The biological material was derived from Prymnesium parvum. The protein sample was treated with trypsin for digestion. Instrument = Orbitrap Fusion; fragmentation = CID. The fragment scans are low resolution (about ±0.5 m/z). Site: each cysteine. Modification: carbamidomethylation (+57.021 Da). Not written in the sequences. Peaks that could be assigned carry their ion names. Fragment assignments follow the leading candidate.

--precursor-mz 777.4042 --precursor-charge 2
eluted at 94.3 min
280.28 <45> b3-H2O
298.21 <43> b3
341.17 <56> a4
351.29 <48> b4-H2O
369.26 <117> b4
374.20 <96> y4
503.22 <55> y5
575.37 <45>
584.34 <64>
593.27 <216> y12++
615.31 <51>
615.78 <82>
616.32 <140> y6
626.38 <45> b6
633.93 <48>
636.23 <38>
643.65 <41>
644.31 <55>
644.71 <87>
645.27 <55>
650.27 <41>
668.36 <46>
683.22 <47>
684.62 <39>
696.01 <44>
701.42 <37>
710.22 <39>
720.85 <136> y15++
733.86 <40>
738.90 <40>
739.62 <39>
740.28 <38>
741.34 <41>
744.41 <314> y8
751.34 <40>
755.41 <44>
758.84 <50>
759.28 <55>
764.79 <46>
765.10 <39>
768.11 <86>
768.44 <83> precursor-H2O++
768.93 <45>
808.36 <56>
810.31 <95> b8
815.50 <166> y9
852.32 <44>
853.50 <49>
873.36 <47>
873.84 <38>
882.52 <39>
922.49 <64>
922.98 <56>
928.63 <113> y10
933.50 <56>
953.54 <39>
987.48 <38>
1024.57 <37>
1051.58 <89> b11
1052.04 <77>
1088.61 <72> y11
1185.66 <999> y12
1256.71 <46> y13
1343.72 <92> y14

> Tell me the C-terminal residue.
Residue: arginine (R).

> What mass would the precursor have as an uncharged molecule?
From (m/z − 1.00728) × 2 we get 1552.794 Da.

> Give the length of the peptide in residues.
The peptide has 16 residues.

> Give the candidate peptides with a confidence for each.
{"LPSAPCLAGALEAAGR": "firm"}